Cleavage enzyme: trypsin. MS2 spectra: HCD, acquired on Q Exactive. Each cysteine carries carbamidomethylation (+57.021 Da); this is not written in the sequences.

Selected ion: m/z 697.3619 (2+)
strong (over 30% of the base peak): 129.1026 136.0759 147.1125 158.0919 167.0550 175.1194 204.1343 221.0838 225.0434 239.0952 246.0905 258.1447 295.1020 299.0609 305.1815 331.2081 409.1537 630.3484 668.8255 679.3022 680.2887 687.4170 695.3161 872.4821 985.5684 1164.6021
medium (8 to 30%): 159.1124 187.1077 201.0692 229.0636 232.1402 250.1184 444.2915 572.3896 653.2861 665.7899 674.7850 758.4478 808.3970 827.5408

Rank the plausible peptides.
MNYLNKPLDTGK [firm, 99%]

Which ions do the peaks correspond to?
y1 at 147.1125 | y2 at 204.1343 | y3 at 305.1815 | y6 at 630.3484 | y8 at 872.4821 | y9 at 985.5684 | b2 at 246.0905 | b3 at 409.1537 | y1-H2O at 129.1026 | y2-NH3 at 187.1077 | b2-NH3 at 229.0636 | immonium Y at 136.0759